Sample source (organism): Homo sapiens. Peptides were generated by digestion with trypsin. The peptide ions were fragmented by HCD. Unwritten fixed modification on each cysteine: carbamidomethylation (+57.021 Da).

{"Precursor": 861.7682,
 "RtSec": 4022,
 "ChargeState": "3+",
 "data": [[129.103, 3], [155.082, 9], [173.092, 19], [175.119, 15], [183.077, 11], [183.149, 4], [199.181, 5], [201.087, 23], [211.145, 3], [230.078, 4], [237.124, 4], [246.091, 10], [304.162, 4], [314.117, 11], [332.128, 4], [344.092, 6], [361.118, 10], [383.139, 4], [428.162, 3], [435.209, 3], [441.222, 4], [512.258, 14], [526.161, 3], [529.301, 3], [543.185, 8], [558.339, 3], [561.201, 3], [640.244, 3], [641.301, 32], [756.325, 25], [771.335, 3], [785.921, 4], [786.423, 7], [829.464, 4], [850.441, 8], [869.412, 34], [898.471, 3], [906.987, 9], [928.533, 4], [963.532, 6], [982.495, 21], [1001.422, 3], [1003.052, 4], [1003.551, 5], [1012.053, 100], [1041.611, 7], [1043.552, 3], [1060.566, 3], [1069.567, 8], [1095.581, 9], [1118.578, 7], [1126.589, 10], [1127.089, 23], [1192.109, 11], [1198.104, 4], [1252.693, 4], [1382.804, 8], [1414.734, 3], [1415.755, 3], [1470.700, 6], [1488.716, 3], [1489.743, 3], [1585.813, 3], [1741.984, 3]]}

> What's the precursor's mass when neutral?
Take the m/z, subtract 1.00728, multiply what remains by 3, and you get 2582.283 Da.

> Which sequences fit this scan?
1. EAMNDPLLERYGVIILDEAHER (prob. 0.99)

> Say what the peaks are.
173.092  a2
175.119  y1
183.077  b2-H2O
183.149  internal PL-CO
201.087  b2
211.145  internal PL
230.078  internal ND
246.091  internal MN
304.162  y2
314.117  b3-H2O
332.128  b3
361.118  internal MND
428.162  b4-H2O
435.209  y7 2+
441.222  y3
512.258  y4
543.185  b5-H2O
561.201  b5
640.244  b6-H2O
641.301  y5
756.325  y6
771.335  b7
785.921  y13 2+
850.441  y14 2+
869.412  y7
898.471  y15-NH3 2+
906.987  y15 2+
963.532  y16 2+
982.495  y8
1003.052  y17-H2O 2+
1003.551  y17-H2O 2+ 13C
1012.053  y17 2+
1060.566  y18-H2O 2+
1069.567  y18 2+
1095.581  y9
1126.589  y19 2+
1127.089  y19 2+ 13C
1192.109  y20 2+
1414.734  y12
1470.700  b13-H2O
1488.716  b13

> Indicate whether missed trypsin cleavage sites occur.
n = 1; after R10.

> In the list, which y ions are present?
y1, y2, y3, y4, y5, y6, y7, y8, y9, y12, y13, y14, y15, y16, y17, y18, y19 and y20.

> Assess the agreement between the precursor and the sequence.
Calc. m/z 861.7672, error +1.1 ppm.